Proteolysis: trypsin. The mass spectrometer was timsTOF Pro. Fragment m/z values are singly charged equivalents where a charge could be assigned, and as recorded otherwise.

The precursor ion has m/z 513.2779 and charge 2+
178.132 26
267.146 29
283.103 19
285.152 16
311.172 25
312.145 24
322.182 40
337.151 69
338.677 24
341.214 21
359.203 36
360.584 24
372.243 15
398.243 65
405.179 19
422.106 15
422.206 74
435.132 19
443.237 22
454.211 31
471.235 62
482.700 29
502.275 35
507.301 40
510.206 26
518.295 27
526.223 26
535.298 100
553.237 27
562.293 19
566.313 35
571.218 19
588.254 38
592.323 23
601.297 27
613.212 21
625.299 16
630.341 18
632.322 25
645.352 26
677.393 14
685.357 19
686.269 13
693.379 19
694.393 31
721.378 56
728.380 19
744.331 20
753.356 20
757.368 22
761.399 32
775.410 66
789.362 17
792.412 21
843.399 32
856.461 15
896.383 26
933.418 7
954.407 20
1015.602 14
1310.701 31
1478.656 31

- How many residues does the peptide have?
  Number of residues: 9.

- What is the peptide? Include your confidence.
  HLGNLWASK (0.98)

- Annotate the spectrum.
  m/z 507.301: a5
m/z 535.298: b5
m/z 693.379: a6
m/z 721.378: b6
m/z 775.410: y7
m/z 792.412: b7